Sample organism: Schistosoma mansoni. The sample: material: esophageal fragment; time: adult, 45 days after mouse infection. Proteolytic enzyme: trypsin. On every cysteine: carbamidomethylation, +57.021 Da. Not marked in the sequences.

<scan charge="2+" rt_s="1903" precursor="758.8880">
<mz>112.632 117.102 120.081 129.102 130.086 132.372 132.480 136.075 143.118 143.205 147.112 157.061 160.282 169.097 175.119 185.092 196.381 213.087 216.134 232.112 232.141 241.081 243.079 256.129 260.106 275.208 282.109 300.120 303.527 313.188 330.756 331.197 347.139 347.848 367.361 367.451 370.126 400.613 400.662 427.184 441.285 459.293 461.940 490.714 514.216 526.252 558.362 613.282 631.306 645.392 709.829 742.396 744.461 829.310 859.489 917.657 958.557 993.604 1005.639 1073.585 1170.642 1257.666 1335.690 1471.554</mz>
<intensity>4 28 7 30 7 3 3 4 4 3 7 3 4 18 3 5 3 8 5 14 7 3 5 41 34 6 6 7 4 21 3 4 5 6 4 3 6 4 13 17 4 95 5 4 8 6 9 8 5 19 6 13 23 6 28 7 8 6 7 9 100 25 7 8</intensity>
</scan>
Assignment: VCSPDVDVSVPSKK
Estimated probability: 99%
Monoisotopic mass: 1515.7603 Da; Mass error: +0.8 ppm; Share of listed intensity explained: 65%; Backbone bonds with an ion: 11 of 13; Measured neutral mass: 1515.761 Da
Ions assigned: 129.102: y(1)-18, 130.086: y(1)-17, 147.112: y(1), 185.092: internal SP, 213.087: internal PD, 216.134: internal SK, 232.112: a(2), 260.106: b(2), 275.208: y(2), 282.109: internal SPD-18, 300.120: internal SPD, 313.188: internal PSK, 347.139: b(3), 427.184: internal PDVD, 441.285: y(4)-18, 459.293: y(4), 526.252: internal PDVDV, 558.362: y(5), 613.282: internal PDVDVS, 645.392: y(6), 744.461: y(7), 859.489: y(8), 958.557: y(9), 1073.585: y(10), 1170.642: y(11), 1257.666: y(12)